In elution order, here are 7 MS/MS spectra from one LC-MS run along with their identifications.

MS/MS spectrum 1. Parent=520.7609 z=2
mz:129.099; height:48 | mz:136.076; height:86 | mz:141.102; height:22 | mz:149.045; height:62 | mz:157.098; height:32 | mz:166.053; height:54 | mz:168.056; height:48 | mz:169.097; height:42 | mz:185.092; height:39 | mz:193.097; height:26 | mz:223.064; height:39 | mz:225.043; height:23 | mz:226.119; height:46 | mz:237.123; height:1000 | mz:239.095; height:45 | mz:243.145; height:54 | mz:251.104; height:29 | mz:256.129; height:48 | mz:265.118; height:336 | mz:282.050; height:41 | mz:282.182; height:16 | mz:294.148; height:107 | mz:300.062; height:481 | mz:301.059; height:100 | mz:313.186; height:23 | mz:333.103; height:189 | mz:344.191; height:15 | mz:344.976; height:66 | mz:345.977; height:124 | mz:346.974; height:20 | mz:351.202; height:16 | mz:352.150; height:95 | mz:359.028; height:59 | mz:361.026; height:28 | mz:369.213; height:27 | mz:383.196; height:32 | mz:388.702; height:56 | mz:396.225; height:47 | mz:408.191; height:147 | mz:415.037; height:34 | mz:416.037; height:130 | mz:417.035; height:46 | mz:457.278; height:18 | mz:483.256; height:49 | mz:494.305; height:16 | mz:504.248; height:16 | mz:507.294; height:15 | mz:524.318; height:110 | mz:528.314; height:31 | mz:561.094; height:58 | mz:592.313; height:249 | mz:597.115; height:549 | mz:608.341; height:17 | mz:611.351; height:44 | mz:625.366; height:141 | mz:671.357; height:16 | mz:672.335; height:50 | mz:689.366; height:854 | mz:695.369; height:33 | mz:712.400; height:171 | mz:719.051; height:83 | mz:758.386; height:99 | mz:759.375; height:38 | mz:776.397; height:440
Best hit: TYSPALNKM(ox)
Conf.: near certain, 99%
Calculated monoisotopic mass: 1039.5008 Da
Matched intensity: 63%
Ions assigned:
mz:129.099; height:48; assignment:n/a | mz:136.076; height:86; assignment:Y immonium | mz:141.102; height:22; assignment:PA-CO internal | mz:149.045; height:62; assignment:n/a | mz:157.098; height:32; assignment:SP-CO internal | mz:166.053; height:54; assignment:y1 | mz:168.056; height:48; assignment:n/a | mz:169.097; height:42; assignment:PA internal | mz:185.092; height:39; assignment:SP internal | mz:193.097; height:26; assignment:n/a | mz:223.064; height:39; assignment:n/a | mz:225.043; height:23; assignment:n/a | mz:226.119; height:46; assignment:n/a | mz:237.123; height:1000; assignment:a2 | mz:239.095; height:45; assignment:n/a | mz:243.145; height:54; assignment:NK internal | mz:251.104; height:29; assignment:YS internal | mz:256.129; height:48; assignment:SPA internal | mz:265.118; height:336; assignment:b2 | mz:282.050; height:41; assignment:n/a | mz:282.182; height:16; assignment:PAL internal | mz:294.148; height:107; assignment:y2 | mz:300.062; height:481; assignment:n/a | mz:301.059; height:100; assignment:n/a | mz:313.186; height:23; assignment:n/a | mz:333.103; height:189; assignment:n/a | mz:344.191; height:15; assignment:y3-CH4SO | mz:344.976; height:66; assignment:n/a | mz:345.977; height:124; assignment:n/a | mz:346.974; height:20; assignment:n/a | mz:351.202; height:16; assignment:n/a | mz:352.150; height:95; assignment:b3 | mz:359.028; height:59; assignment:n/a | mz:361.026; height:28; assignment:n/a | mz:369.213; height:27; assignment:SPAL internal | mz:383.196; height:32; assignment:n/a | mz:388.702; height:56; assignment:y7²⁺ | mz:396.225; height:47; assignment:PALN internal | mz:408.191; height:147; assignment:y3 | mz:415.037; height:34; assignment:n/a | mz:416.037; height:130; assignment:n/a | mz:417.035; height:46; assignment:n/a | mz:457.278; height:18; assignment:y4-CH4SO | mz:483.256; height:49; assignment:n/a | mz:494.305; height:16; assignment:n/a | mz:504.248; height:16; assignment:y4-NH3 | mz:507.294; height:15; assignment:n/a | mz:524.318; height:110; assignment:PALNK internal | mz:528.314; height:31; assignment:y5-CH4SO | mz:561.094; height:58; assignment:n/a | mz:592.313; height:249; assignment:y5 | mz:597.115; height:549; assignment:n/a | mz:608.341; height:17; assignment:n/a | mz:611.351; height:44; assignment:n/a | mz:625.366; height:141; assignment:y6-CH4SO | mz:671.357; height:16; assignment:n/a | mz:672.335; height:50; assignment:y6-NH3 | mz:689.366; height:854; assignment:y6 | mz:695.369; height:33; assignment:n/a | mz:712.400; height:171; assignment:y7-CH4SO | mz:719.051; height:83; assignment:n/a | mz:758.386; height:99; assignment:y7-H2O | mz:759.375; height:38; assignment:y7-NH3 | mz:776.397; height:440; assignment:y7

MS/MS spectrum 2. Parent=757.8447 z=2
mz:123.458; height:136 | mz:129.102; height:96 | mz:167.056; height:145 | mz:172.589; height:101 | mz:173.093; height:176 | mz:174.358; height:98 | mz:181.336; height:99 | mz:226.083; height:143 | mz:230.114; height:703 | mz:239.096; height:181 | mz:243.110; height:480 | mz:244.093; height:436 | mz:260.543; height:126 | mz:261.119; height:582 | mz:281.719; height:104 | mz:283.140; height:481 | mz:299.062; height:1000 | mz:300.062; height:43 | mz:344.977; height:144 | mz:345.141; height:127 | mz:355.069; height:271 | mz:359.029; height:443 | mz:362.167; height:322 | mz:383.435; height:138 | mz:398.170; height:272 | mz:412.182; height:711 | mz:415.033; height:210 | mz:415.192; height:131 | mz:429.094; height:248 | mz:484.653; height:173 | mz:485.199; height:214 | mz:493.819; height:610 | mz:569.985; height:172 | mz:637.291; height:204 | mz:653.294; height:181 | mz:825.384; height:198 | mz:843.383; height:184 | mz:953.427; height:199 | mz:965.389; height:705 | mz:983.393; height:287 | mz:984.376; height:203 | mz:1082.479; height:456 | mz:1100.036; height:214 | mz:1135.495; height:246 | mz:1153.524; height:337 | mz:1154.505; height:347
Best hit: GPQEPAGGDSSVATQN
Conf.: very likely, 90%
Calculated monoisotopic mass: 1513.6645 Da
Matched intensity: 46%
Ions assigned:
mz:123.458; height:136; assignment:n/a | mz:129.102; height:96; assignment:n/a | mz:167.056; height:145; assignment:n/a | mz:172.589; height:101; assignment:n/a | mz:173.093; height:176; assignment:n/a | mz:174.358; height:98; assignment:n/a | mz:181.336; height:99; assignment:n/a | mz:226.083; height:143; assignment:n/a | mz:230.114; height:703; assignment:n/a | mz:239.096; height:181; assignment:n/a | mz:243.110; height:480; assignment:y2-H2O | mz:244.093; height:436; assignment:y2-NH3 | mz:260.543; height:126; assignment:n/a | mz:261.119; height:582; assignment:y2 | mz:281.719; height:104; assignment:n/a | mz:283.140; height:481; assignment:b3 | mz:299.062; height:1000; assignment:n/a | mz:300.062; height:43; assignment:n/a | mz:344.977; height:144; assignment:n/a | mz:345.141; height:127; assignment:y3-NH3 | mz:355.069; height:271; assignment:n/a | mz:359.029; height:443; assignment:n/a | mz:362.167; height:322; assignment:y3 | mz:383.435; height:138; assignment:n/a | mz:398.170; height:272; assignment:PAGGD internal | mz:412.182; height:711; assignment:b4 | mz:415.033; height:210; assignment:n/a | mz:415.192; height:131; assignment:y4-H2O | mz:429.094; height:248; assignment:n/a | mz:484.653; height:173; assignment:n/a | mz:485.199; height:214; assignment:PAGGDS internal | mz:493.819; height:610; assignment:n/a | mz:569.985; height:172; assignment:n/a | mz:637.291; height:204; assignment:b7 | mz:653.294; height:181; assignment:n/a | mz:825.384; height:198; assignment:n/a | mz:843.383; height:184; assignment:n/a | mz:953.427; height:199; assignment:n/a | mz:965.389; height:705; assignment:b11-H2O | mz:983.393; height:287; assignment:b11 | mz:984.376; height:203; assignment:n/a | mz:1082.479; height:456; assignment:b12 | mz:1100.036; height:214; assignment:n/a | mz:1135.495; height:246; assignment:b13-H2O | mz:1153.524; height:337; assignment:b13 | mz:1154.505; height:347; assignment:n/a

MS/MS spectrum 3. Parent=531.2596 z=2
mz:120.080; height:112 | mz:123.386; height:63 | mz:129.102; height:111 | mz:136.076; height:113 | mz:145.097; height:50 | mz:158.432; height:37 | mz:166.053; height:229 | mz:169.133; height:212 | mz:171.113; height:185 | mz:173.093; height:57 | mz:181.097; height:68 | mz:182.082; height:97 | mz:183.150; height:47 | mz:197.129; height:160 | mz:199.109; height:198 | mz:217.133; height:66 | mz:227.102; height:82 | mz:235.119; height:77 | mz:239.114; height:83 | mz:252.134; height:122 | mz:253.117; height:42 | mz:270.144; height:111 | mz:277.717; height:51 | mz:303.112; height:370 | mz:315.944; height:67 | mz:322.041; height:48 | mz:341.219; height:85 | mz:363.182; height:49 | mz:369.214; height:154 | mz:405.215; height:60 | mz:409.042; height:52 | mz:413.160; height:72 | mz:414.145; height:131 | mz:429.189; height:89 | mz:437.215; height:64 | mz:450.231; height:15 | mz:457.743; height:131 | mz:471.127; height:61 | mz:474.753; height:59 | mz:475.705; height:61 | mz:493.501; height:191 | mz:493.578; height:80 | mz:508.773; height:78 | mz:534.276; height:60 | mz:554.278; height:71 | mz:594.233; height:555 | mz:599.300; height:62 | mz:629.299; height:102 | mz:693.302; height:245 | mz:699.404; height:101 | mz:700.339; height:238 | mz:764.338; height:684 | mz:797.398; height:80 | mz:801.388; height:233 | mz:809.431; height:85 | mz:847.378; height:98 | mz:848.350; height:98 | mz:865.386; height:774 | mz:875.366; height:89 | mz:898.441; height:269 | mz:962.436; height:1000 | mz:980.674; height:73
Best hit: VPTAVYQHM(ox)
Conf.: near certain, 99%
Calculated monoisotopic mass: 1060.5012 Da
Matched intensity: 73%
Ions assigned:
mz:120.080; height:112; assignment:n/a | mz:123.386; height:63; assignment:n/a | mz:129.102; height:111; assignment:n/a | mz:136.076; height:113; assignment:Y immonium | mz:145.097; height:50; assignment:TA-CO internal | mz:158.432; height:37; assignment:n/a | mz:166.053; height:229; assignment:y1 | mz:169.133; height:212; assignment:a2 | mz:171.113; height:185; assignment:AV internal | mz:173.093; height:57; assignment:TA internal | mz:181.097; height:68; assignment:PT-H2O internal | mz:182.082; height:97; assignment:n/a | mz:183.150; height:47; assignment:n/a | mz:197.129; height:160; assignment:b2 | mz:199.109; height:198; assignment:PT internal | mz:217.133; height:66; assignment:n/a | mz:227.102; height:82; assignment:n/a | mz:235.119; height:77; assignment:n/a | mz:239.114; height:83; assignment:y2-CH4SO | mz:252.134; height:122; assignment:PTA-H2O internal | mz:253.117; height:42; assignment:n/a | mz:270.144; height:111; assignment:PTA internal | mz:277.717; height:51; assignment:n/a | mz:303.112; height:370; assignment:y2 | mz:315.944; height:67; assignment:n/a | mz:322.041; height:48; assignment:n/a | mz:341.219; height:85; assignment:a4 | mz:363.182; height:49; assignment:n/a | mz:369.214; height:154; assignment:b4 | mz:405.215; height:60; assignment:n/a | mz:409.042; height:52; assignment:n/a | mz:413.160; height:72; assignment:y3-H2O | mz:414.145; height:131; assignment:y3-NH3 | mz:429.189; height:89; assignment:YQH internal | mz:437.215; height:64; assignment:n/a | mz:450.231; height:15; assignment:n/a | mz:457.743; height:131; assignment:n/a | mz:471.127; height:61; assignment:n/a | mz:474.753; height:59; assignment:n/a | mz:475.705; height:61; assignment:n/a | mz:493.501; height:191; assignment:n/a | mz:493.578; height:80; assignment:n/a | mz:508.773; height:78; assignment:n/a | mz:534.276; height:60; assignment:n/a | mz:554.278; height:71; assignment:n/a | mz:594.233; height:555; assignment:y4 | mz:599.300; height:62; assignment:n/a | mz:629.299; height:102; assignment:y5-CH4SO | mz:693.302; height:245; assignment:y5 | mz:699.404; height:101; assignment:n/a | mz:700.339; height:238; assignment:y6-CH4SO | mz:764.338; height:684; assignment:y6 | mz:797.398; height:80; assignment:n/a | mz:801.388; height:233; assignment:y7-CH4SO | mz:809.431; height:85; assignment:n/a | mz:847.378; height:98; assignment:y7-H2O | mz:848.350; height:98; assignment:n/a | mz:865.386; height:774; assignment:y7 | mz:875.366; height:89; assignment:n/a | mz:898.441; height:269; assignment:y8-CH4SO | mz:962.436; height:1000; assignment:y8 | mz:980.674; height:73; assignment:n/a

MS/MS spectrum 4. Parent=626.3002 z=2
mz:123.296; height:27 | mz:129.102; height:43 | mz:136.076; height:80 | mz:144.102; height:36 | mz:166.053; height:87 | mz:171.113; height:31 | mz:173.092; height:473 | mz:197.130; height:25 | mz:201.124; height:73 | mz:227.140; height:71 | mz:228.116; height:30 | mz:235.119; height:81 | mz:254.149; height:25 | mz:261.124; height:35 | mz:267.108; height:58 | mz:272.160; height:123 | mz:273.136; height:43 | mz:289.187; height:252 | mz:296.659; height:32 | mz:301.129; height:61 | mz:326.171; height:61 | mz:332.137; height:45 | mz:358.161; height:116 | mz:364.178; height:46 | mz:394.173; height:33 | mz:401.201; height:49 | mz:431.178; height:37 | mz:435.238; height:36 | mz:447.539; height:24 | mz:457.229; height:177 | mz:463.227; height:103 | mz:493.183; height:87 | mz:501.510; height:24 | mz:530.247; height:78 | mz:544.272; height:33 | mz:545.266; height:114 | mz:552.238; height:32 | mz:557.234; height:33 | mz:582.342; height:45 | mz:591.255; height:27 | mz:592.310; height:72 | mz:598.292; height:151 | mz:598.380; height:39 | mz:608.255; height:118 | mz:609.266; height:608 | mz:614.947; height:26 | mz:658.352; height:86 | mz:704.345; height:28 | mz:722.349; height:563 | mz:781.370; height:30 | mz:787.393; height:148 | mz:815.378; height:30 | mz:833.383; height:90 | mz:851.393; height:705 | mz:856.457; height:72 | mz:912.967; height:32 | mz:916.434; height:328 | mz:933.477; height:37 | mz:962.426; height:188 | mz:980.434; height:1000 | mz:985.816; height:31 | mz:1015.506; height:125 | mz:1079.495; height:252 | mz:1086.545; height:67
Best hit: TAVEEIGRTEM(ox)
Conf.: near certain, 99%
Calculated monoisotopic mass: 1250.5813 Da
Matched intensity: 70%
Ions assigned:
mz:123.296; height:27; assignment:n/a | mz:129.102; height:43; assignment:n/a | mz:136.076; height:80; assignment:n/a | mz:144.102; height:36; assignment:n/a | mz:166.053; height:87; assignment:y1 | mz:171.113; height:31; assignment:AV internal | mz:173.092; height:473; assignment:b2 | mz:197.130; height:25; assignment:n/a | mz:201.124; height:73; assignment:n/a | mz:227.140; height:71; assignment:n/a | mz:228.116; height:30; assignment:n/a | mz:235.119; height:81; assignment:n/a | mz:254.149; height:25; assignment:b3-H2O | mz:261.124; height:35; assignment:n/a | mz:267.108; height:58; assignment:n/a | mz:272.160; height:123; assignment:b3 | mz:273.136; height:43; assignment:n/a | mz:289.187; height:252; assignment:n/a | mz:296.659; height:32; assignment:n/a | mz:301.129; height:61; assignment:n/a | mz:326.171; height:61; assignment:n/a | mz:332.137; height:45; assignment:n/a | mz:358.161; height:116; assignment:VEE internal | mz:364.178; height:46; assignment:n/a | mz:394.173; height:33; assignment:n/a | mz:401.201; height:49; assignment:b4 | mz:431.178; height:37; assignment:n/a | mz:435.238; height:36; assignment:n/a | mz:447.539; height:24; assignment:n/a | mz:457.229; height:177; assignment:n/a | mz:463.227; height:103; assignment:n/a | mz:493.183; height:87; assignment:n/a | mz:501.510; height:24; assignment:n/a | mz:530.247; height:78; assignment:b5 | mz:544.272; height:33; assignment:n/a | mz:545.266; height:114; assignment:y5-CH4SO | mz:552.238; height:32; assignment:n/a | mz:557.234; height:33; assignment:n/a | mz:582.342; height:45; assignment:n/a | mz:591.255; height:27; assignment:y5-H2O | mz:592.310; height:72; assignment:n/a | mz:598.292; height:151; assignment:n/a | mz:598.380; height:39; assignment:n/a | mz:608.255; height:118; assignment:n/a | mz:609.266; height:608; assignment:y5 | mz:614.947; height:26; assignment:n/a | mz:658.352; height:86; assignment:y6-CH4SO | mz:704.345; height:28; assignment:y6-H2O | mz:722.349; height:563; assignment:y6 | mz:781.370; height:30; assignment:n/a | mz:787.393; height:148; assignment:y7-CH4SO | mz:815.378; height:30; assignment:n/a | mz:833.383; height:90; assignment:y7-H2O | mz:851.393; height:705; assignment:y7 | mz:856.457; height:72; assignment:b8 | mz:912.967; height:32; assignment:n/a | mz:916.434; height:328; assignment:y8-CH4SO | mz:933.477; height:37; assignment:n/a | mz:962.426; height:188; assignment:y8-H2O | mz:980.434; height:1000; assignment:y8 | mz:985.816; height:31; assignment:n/a | mz:1015.506; height:125; assignment:y9-CH4SO | mz:1079.495; height:252; assignment:y9 | mz:1086.545; height:67; assignment:b10

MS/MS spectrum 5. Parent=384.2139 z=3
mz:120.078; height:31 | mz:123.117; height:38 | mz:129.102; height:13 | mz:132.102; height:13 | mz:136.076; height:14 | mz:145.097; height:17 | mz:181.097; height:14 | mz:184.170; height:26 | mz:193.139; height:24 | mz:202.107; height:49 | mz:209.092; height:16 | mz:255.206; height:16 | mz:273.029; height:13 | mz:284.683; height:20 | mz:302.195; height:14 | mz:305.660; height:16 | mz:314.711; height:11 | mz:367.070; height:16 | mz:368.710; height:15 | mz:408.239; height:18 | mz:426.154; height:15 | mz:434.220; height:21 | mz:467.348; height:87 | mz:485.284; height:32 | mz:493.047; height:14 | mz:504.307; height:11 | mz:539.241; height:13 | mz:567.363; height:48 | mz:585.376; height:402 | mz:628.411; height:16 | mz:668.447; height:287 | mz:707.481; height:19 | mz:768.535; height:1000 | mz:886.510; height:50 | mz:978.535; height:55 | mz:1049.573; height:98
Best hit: TALERRIEY
Conf.: very likely, 90%
Calculated monoisotopic mass: 1149.6142 Da
Matched intensity: 9%
Ions assigned:
mz:120.078; height:31; assignment:n/a | mz:123.117; height:38; assignment:n/a | mz:129.102; height:13; assignment:n/a | mz:132.102; height:13; assignment:n/a | mz:136.076; height:14; assignment:Y immonium | mz:145.097; height:17; assignment:a2 | mz:181.097; height:14; assignment:n/a | mz:184.170; height:26; assignment:n/a | mz:193.139; height:24; assignment:n/a | mz:202.107; height:49; assignment:n/a | mz:209.092; height:16; assignment:n/a | mz:255.206; height:16; assignment:n/a | mz:273.029; height:13; assignment:n/a | mz:284.683; height:20; assignment:n/a | mz:302.195; height:14; assignment:n/a | mz:305.660; height:16; assignment:n/a | mz:314.711; height:11; assignment:n/a | mz:367.070; height:16; assignment:n/a | mz:368.710; height:15; assignment:y5²⁺ | mz:408.239; height:18; assignment:n/a | mz:426.154; height:15; assignment:n/a | mz:434.220; height:21; assignment:n/a | mz:467.348; height:87; assignment:n/a | mz:485.284; height:32; assignment:b8²⁺ | mz:493.047; height:14; assignment:n/a | mz:504.307; height:11; assignment:n/a | mz:539.241; height:13; assignment:n/a | mz:567.363; height:48; assignment:n/a | mz:585.376; height:402; assignment:n/a | mz:628.411; height:16; assignment:n/a | mz:668.447; height:287; assignment:n/a | mz:707.481; height:19; assignment:n/a | mz:768.535; height:1000; assignment:n/a | mz:886.510; height:50; assignment:n/a | mz:978.535; height:55; assignment:y7 | mz:1049.573; height:98; assignment:y8

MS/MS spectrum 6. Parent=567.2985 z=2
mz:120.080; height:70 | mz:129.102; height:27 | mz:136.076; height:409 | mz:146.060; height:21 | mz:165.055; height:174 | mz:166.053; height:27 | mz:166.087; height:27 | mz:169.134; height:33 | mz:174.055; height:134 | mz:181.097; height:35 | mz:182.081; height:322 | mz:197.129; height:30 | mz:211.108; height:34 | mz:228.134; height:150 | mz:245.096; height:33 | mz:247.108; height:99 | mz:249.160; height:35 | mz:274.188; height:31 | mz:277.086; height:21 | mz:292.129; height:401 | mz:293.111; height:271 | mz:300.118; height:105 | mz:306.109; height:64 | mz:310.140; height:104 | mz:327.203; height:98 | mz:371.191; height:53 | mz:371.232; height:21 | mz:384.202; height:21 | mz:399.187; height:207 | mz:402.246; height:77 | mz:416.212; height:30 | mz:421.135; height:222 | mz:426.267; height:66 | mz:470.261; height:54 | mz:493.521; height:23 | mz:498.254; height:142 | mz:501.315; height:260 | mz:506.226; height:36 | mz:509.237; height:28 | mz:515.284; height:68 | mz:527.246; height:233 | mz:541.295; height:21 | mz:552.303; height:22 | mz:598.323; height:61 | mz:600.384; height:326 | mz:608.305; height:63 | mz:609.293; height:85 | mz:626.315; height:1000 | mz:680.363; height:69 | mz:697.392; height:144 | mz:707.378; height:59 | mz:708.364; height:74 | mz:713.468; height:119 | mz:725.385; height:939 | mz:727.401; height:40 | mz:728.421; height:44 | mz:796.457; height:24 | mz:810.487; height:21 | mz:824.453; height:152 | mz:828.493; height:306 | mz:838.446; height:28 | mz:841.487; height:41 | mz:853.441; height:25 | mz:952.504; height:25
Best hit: VPSDVQVVQY
Conf.: near certain, 99%
Calculated monoisotopic mass: 1132.5764 Da
Matched intensity: 66%
Ions assigned:
mz:120.080; height:70; assignment:n/a | mz:129.102; height:27; assignment:n/a | mz:136.076; height:409; assignment:Y immonium | mz:146.060; height:21; assignment:n/a | mz:165.055; height:174; assignment:n/a | mz:166.053; height:27; assignment:n/a | mz:166.087; height:27; assignment:n/a | mz:169.134; height:33; assignment:a2 | mz:174.055; height:134; assignment:n/a | mz:181.097; height:35; assignment:n/a | mz:182.081; height:322; assignment:y1 | mz:197.129; height:30; assignment:b2 | mz:211.108; height:34; assignment:n/a | mz:228.134; height:150; assignment:VQ internal | mz:245.096; height:33; assignment:n/a | mz:247.108; height:99; assignment:n/a | mz:249.160; height:35; assignment:n/a | mz:274.188; height:31; assignment:n/a | mz:277.086; height:21; assignment:n/a | mz:292.129; height:401; assignment:y2-H2O | mz:293.111; height:271; assignment:y2-NH3 | mz:300.118; height:105; assignment:PSD internal | mz:306.109; height:64; assignment:n/a | mz:310.140; height:104; assignment:y2 | mz:327.203; height:98; assignment:VQV internal | mz:371.191; height:53; assignment:a4 | mz:371.232; height:21; assignment:n/a | mz:384.202; height:21; assignment:n/a | mz:399.187; height:207; assignment:b4 | mz:402.246; height:77; assignment:n/a | mz:416.212; height:30; assignment:n/a | mz:421.135; height:222; assignment:n/a | mz:426.267; height:66; assignment:n/a | mz:470.261; height:54; assignment:a5 | mz:493.521; height:23; assignment:n/a | mz:498.254; height:142; assignment:b5 | mz:501.315; height:260; assignment:n/a | mz:506.226; height:36; assignment:n/a | mz:509.237; height:28; assignment:n/a | mz:515.284; height:68; assignment:n/a | mz:527.246; height:233; assignment:PSDVQ internal | mz:541.295; height:21; assignment:n/a | mz:552.303; height:22; assignment:n/a | mz:598.323; height:61; assignment:a6 | mz:600.384; height:326; assignment:n/a | mz:608.305; height:63; assignment:b6-H2O | mz:609.293; height:85; assignment:b6-NH3 | mz:626.315; height:1000; assignment:b6 | mz:680.363; height:69; assignment:n/a | mz:697.392; height:144; assignment:a7 | mz:707.378; height:59; assignment:b7-H2O | mz:708.364; height:74; assignment:b7-NH3 | mz:713.468; height:119; assignment:n/a | mz:725.385; height:939; assignment:b7 | mz:727.401; height:40; assignment:n/a | mz:728.421; height:44; assignment:n/a | mz:796.457; height:24; assignment:a8 | mz:810.487; height:21; assignment:n/a | mz:824.453; height:152; assignment:b8 | mz:828.493; height:306; assignment:n/a | mz:838.446; height:28; assignment:n/a | mz:841.487; height:41; assignment:n/a | mz:853.441; height:25; assignment:n/a | mz:952.504; height:25; assignment:b9

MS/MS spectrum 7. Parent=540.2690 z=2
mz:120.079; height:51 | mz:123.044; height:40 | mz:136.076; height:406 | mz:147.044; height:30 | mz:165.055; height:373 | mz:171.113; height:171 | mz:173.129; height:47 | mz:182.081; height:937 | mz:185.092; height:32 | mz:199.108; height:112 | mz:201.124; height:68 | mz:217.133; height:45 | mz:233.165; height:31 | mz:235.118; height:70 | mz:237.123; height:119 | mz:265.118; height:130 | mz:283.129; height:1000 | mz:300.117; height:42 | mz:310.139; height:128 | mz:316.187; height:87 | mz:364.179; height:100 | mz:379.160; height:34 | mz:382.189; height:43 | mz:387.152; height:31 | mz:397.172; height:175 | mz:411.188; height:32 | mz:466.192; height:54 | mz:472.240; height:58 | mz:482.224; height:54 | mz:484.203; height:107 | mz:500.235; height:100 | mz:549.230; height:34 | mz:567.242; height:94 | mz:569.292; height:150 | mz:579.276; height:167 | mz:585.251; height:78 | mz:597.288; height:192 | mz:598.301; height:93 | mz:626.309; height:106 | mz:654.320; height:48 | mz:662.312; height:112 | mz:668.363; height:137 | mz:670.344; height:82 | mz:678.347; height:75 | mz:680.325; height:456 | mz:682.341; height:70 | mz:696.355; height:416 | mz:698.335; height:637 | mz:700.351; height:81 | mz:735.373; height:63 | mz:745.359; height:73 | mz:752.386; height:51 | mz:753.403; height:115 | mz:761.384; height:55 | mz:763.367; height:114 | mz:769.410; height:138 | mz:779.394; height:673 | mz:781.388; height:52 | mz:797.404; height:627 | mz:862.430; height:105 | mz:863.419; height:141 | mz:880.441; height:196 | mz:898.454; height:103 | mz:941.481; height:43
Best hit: TPPDSSLVTY
Conf.: near certain, 99%
Calculated monoisotopic mass: 1078.5183 Da
Matched intensity: 67%
Ions assigned:
mz:120.079; height:51; assignment:n/a | mz:123.044; height:40; assignment:n/a | mz:136.076; height:406; assignment:Y immonium | mz:147.044; height:30; assignment:n/a | mz:165.055; height:373; assignment:n/a | mz:171.113; height:171; assignment:a2 | mz:173.129; height:47; assignment:SL-CO internal | mz:182.081; height:937; assignment:y1 | mz:185.092; height:32; assignment:n/a | mz:199.108; height:112; assignment:b2 | mz:201.124; height:68; assignment:SL internal | mz:217.133; height:45; assignment:n/a | mz:233.165; height:31; assignment:n/a | mz:235.118; height:70; assignment:n/a | mz:237.123; height:119; assignment:n/a | mz:265.118; height:130; assignment:y2-H2O | mz:283.129; height:1000; assignment:y2 | mz:300.117; height:42; assignment:PDS internal | mz:310.139; height:128; assignment:PPD internal | mz:316.187; height:87; assignment:n/a | mz:364.179; height:100; assignment:n/a | mz:379.160; height:34; assignment:n/a | mz:382.189; height:43; assignment:n/a | mz:387.152; height:31; assignment:PDSS internal | mz:397.172; height:175; assignment:PPDS internal | mz:411.188; height:32; assignment:b4 | mz:466.192; height:54; assignment:n/a | mz:472.240; height:58; assignment:n/a | mz:482.224; height:54; assignment:n/a | mz:484.203; height:107; assignment:PPDSS internal | mz:500.235; height:100; assignment:PDSSL internal | mz:549.230; height:34; assignment:n/a | mz:567.242; height:94; assignment:b6-H2O | mz:569.292; height:150; assignment:n/a | mz:579.276; height:167; assignment:n/a | mz:585.251; height:78; assignment:b6 | mz:597.288; height:192; assignment:PPDSSL internal | mz:598.301; height:93; assignment:n/a | mz:626.309; height:106; assignment:n/a | mz:654.320; height:48; assignment:n/a | mz:662.312; height:112; assignment:n/a | mz:668.363; height:137; assignment:n/a | mz:670.344; height:82; assignment:a7 | mz:678.347; height:75; assignment:n/a | mz:680.325; height:456; assignment:b7-H2O | mz:682.341; height:70; assignment:n/a | mz:696.355; height:416; assignment:n/a | mz:698.335; height:637; assignment:b7 | mz:700.351; height:81; assignment:n/a | mz:735.373; height:63; assignment:n/a | mz:745.359; height:73; assignment:n/a | mz:752.386; height:51; assignment:n/a | mz:753.403; height:115; assignment:n/a | mz:761.384; height:55; assignment:n/a | mz:763.367; height:114; assignment:n/a | mz:769.410; height:138; assignment:a8 | mz:779.394; height:673; assignment:b8-H2O | mz:781.388; height:52; assignment:n/a | mz:797.404; height:627; assignment:b8 | mz:862.430; height:105; assignment:n/a | mz:863.419; height:141; assignment:y8-H2O | mz:880.441; height:196; assignment:b9-H2O | mz:898.454; height:103; assignment:b9 | mz:941.481; height:43; assignment:n/a

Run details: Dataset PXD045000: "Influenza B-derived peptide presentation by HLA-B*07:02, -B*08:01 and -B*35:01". Species sampled: Homo sapiens. Sample conditions: strain: C1R.B*35:01; material: B-lymphoblastoid cells; genotype: transfected with HLA-B*35:01; treatment: uninfected; extract: HLA class I peptides immunopurified with W6/32 antibody; fraction: pool 4. A protease was not used on the sample before the peptides were measured. Source instrument: Q Exactive.